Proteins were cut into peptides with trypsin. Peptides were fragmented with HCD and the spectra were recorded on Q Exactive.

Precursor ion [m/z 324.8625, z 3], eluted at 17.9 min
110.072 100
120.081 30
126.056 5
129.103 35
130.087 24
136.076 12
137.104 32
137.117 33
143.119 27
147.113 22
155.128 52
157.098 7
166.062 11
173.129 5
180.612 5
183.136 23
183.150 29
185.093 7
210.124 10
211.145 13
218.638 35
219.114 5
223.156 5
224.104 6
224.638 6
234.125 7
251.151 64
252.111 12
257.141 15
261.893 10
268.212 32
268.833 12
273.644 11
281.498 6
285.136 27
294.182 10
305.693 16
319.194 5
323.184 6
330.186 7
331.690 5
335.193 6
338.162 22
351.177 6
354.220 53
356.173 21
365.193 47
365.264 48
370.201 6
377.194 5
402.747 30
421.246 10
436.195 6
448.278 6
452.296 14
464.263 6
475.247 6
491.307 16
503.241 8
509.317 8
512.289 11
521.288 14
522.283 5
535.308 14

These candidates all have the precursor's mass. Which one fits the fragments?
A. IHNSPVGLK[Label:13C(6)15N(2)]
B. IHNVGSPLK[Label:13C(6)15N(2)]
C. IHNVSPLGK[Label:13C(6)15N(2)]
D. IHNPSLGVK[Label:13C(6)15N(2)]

Option B, IHNVGSPLK[Label:13C(6)15N(2)]. b and y ions matched: 4 for A, 10 for B, 5 for C and 4 for D.

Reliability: 0.99
Peak identities:
* 110.072 = immonium H
* 137.117 = y1-18
* 155.128 = y1
* 183.136 = y3^2
* 223.156 = a2
* 251.151 = b2
* 268.212 = y2
* 351.177 = internal HNV
* 365.193 = b3
* 365.264 = y3
* 421.246 = y8-18^2
* 452.296 = y4
* 464.263 = b4
* 491.307 = y5-18
* 509.317 = y5
* 521.288 = b5